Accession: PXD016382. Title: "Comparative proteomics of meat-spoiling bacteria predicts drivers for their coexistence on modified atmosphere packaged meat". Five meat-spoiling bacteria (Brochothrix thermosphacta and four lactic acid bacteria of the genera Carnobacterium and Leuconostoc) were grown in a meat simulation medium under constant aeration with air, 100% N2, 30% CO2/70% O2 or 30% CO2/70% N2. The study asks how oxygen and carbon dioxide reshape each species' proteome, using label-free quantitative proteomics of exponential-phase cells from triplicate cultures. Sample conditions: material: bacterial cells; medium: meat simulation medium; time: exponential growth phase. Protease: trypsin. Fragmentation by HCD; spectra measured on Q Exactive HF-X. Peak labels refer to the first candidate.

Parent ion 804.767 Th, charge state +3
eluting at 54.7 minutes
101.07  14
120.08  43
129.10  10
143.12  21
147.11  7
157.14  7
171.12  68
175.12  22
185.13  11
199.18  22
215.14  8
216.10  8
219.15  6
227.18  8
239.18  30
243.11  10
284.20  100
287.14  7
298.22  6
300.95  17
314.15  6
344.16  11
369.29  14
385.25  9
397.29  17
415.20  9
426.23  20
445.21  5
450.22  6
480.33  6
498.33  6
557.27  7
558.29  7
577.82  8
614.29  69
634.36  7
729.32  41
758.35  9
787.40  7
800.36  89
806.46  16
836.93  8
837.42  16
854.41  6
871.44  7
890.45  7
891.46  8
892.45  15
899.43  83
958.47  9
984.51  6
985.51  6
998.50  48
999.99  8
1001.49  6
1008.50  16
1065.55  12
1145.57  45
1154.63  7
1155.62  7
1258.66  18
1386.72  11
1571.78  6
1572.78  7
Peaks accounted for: 284.20 b3, 800.36 y8, 899.43 y9, 614.29 y6, 171.12 b2, 998.50 y10, 1145.57 y11, 120.08 Imm-F, 729.32 y7, 199.18 internal II-CO, 175.12 y1, 143.12 a2, 426.23 y4, 1258.66 y12, 397.29 b4, 1008.50 y19²⁺, 892.45 y17-NH3²⁺, 369.29 a4, 101.07 Imm-Q, 185.13 internal AI, 344.16 internal TNQ, 1386.72 y13, 243.11 internal NQ, 227.18 internal II, 836.93 y16²⁺, 999.99 y19-NH3²⁺, 216.10 internal TN, 215.14 internal IT, 1155.62 b11+i, 557.27 y5, 157.14 internal AI-CO, 287.14 internal QTG, 1154.63 b11, 480.33 b5-H2O, 498.33 b5, 298.22 internal AII, 314.15 internal GQQ, 450.22 y9²⁺, 445.21 internal TNQT
Hits:
1. VAIITNQTGQQLFVVADGMGGHR | 0.99
Chemical formula: C104H170N32O32S; Calculated mass: 2411.2380 Da; Backbone bonds with an ion: 16 of 22; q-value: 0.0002; Protein match: Serine/threonine phosphatase stp (prpC, A0A1D2L429); Location: 20-42; Species: Brochothrix thermosphacta; Neutral mass: 2411.279 Da; Residues whose order the peaks leave open: V1-A2, N6-Q7, T8-Q10, G20-H22